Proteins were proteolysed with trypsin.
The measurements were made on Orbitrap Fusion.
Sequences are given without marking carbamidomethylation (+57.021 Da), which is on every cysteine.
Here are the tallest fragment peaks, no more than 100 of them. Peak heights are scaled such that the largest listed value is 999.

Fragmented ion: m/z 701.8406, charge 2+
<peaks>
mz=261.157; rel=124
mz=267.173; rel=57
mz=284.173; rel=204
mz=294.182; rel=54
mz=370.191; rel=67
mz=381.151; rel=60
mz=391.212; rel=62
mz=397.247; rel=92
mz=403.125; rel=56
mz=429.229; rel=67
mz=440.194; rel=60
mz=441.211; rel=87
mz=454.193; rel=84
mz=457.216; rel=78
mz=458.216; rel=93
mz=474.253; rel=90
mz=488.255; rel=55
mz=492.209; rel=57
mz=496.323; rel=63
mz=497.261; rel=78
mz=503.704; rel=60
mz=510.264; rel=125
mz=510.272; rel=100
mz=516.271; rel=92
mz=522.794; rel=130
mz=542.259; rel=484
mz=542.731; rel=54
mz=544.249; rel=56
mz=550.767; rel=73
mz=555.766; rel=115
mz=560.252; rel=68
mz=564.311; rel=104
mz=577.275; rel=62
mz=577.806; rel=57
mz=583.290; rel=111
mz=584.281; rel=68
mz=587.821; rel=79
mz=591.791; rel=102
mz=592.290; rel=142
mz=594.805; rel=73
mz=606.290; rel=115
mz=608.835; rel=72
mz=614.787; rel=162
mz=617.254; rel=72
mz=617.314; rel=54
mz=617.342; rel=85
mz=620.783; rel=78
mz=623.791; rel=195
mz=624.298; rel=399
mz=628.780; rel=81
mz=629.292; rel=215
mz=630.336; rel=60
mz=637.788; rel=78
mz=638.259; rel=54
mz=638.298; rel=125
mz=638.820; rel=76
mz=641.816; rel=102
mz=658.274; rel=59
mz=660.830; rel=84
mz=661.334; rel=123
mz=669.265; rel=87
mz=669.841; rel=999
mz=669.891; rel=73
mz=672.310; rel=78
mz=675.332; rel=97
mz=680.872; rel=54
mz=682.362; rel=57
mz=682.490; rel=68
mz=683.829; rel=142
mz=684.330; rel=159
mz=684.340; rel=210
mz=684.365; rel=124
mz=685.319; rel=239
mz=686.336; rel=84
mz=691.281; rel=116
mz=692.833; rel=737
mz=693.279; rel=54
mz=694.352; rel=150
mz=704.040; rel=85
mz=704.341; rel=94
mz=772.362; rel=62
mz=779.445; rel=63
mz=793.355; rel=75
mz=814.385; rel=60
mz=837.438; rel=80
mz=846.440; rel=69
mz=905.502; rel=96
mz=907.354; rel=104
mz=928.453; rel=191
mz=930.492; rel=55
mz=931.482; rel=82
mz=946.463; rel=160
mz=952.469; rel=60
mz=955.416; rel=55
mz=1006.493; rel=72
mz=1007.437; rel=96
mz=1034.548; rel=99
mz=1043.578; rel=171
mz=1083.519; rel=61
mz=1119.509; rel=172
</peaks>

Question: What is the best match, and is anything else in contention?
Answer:
1) GVYHSM[+15.9949]TDVIHK	99%

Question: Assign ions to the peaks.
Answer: 669.841 [precursor-64^2], 692.833 [precursor-18^2], 542.259 [y_9^2], 284.173 [y_2], 623.791 [y_10^2], 928.453 [y_8-18], 1119.509 [b_10], 614.787 [y_10-18^2], 946.463 [y_8], 592.290 [y_10-64^2 iso1], 510.264 [y_9-64^2], 691.281 [b_6], 907.354 [b_8], 591.791 [y_10-64^2], 397.247 [y_3], 628.780 [b_11^2], 457.216 [b_4], 560.252 [b_10^2], 429.229 [int(TDVI)], 496.323 [y_4], 1083.519 [y_9], 544.249 [b_5]

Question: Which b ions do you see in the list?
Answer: b4, b5, b6, b8, b10 and b11.